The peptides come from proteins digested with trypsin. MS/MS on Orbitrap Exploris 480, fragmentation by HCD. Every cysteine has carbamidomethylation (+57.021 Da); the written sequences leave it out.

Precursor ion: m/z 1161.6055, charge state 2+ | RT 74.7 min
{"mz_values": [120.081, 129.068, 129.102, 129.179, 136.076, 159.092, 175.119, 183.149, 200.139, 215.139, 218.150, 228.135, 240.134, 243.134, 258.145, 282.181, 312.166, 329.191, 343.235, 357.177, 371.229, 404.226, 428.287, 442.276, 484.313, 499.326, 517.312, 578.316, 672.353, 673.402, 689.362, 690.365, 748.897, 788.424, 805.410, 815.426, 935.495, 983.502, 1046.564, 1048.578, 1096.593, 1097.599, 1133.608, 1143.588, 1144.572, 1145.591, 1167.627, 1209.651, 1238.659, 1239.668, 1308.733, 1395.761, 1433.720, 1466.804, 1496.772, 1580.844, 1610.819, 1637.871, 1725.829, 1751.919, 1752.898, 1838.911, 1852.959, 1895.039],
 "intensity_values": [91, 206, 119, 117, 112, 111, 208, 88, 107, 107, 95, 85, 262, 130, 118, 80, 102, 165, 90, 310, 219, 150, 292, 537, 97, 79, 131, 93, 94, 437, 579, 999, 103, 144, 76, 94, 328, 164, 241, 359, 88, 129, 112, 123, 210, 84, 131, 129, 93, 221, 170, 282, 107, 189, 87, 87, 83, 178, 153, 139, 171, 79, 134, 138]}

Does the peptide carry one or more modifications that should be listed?
No, there is none to report.

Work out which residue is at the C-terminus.
R, that is, arginine.

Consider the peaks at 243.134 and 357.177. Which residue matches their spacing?
Measured gap 114.043 versus residue mass 114.043: a match to asparagine (N).

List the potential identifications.
LENLTNGNASFIIFDGVITQR
Probability correct: 0.99

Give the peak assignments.
imm. F 120.081; y1 175.119; a2 215.139; b2 243.134; b3 357.177; internal GVIT 371.229; y3 404.226; y4 517.312; y6 673.402; y7 788.424; y8 935.495; y9 1048.578; y11 1308.733; y12 1395.761; y13 1466.804; y14 1580.844; y15 1637.871; y16 1751.919; y17 1852.959

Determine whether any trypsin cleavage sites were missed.
There are none.

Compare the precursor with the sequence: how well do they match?
The theoretical m/z is 1161.6081, which gives an error of -2.2 ppm.